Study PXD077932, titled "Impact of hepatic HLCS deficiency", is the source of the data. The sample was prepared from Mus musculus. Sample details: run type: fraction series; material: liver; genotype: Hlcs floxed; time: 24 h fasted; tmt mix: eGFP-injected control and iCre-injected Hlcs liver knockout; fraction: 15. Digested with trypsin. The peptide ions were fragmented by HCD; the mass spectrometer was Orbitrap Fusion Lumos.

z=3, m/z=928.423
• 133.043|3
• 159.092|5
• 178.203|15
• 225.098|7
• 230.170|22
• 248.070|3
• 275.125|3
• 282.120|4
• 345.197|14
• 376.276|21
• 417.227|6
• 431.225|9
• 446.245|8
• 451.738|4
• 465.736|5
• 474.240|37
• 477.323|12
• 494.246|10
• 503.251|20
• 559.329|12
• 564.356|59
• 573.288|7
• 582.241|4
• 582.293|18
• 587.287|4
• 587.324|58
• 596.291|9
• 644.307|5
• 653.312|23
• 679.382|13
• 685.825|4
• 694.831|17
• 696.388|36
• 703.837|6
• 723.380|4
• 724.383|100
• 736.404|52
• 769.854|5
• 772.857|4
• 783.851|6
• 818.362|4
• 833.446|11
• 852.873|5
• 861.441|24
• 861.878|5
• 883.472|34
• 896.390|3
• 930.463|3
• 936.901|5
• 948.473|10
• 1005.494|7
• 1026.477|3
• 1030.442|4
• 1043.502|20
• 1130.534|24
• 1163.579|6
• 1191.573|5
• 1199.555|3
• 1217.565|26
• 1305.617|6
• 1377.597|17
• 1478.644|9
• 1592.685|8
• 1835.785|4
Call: [+229.1629]-DELHHSGWNTC[+57.0215]SSC[+57.0215]FGDSTK[+229.1629] (99%)
PTMs: a TMT 6/10/11-plex tag on the N-terminus, carbamidomethylation on C11, carbamidomethylation on C14 and a TMT 6/10/11-plex tag on K20; Formula: C111[13C]8H177N31[15N]2O40S2; Calculated monoisotopic mass: 2782.2481 Da; Bonds covered: 19 of 19; Precursor neutral mass: 2782.247 Da; Order not shown by the fragments: none
Fragment matches: 376.276 is y(1) | 477.323 is y(2) | 564.356 is y(3) | 679.382 is y(4) | 736.404 is y(5) | 883.472 is y(6) | 1043.502 is y(7) | 1130.534 is y(8) | 1217.565 is y(9) | 1377.597 is y(10) | 1478.644 is y(11) | 1592.685 is y(12) | 1835.785 is y(14) | 1030.442 is y(16)++ | 345.197 is b(1) | 474.240 is b(2) | 587.324 is b(3) | 724.383 is b(4) | 861.441 is b(5) | 431.225 is b(5)++ | 948.473 is b(6) | 1005.494 is b(7) | 503.251 is b(7)++ | 1191.573 is b(8) | 596.291 is b(8)++ | 1305.617 is b(9) | 653.312 is b(9)++ | 703.837 is b(10)++ | 783.851 is b(11)++ | 1026.477 is y(7)-NH3 | 1199.555 is y(9)-H2O | 930.463 is b(6)-H2O | 465.736 is b(6)-H2O++ | 494.246 is b(7)-H2O++ | 587.287 is b(8)-H2O++ | 644.307 is b(9)-H2O++ | 694.831 is b(10)-H2O++ | 818.362 is b(12)-H2O++ | 861.878 is b(13)-H2O++ | 446.245 is a(2) | 559.329 is a(3) | 696.388 is a(4) | 833.446 is a(5) | 1163.579 is a(8) | 225.098 is int HS | 248.070 is int C[+57.0215]S | 275.125 is int HH | 282.120 is int HSG | 133.043 is immonium C(cam) | 159.092 is immonium W | 230.170 is whole tag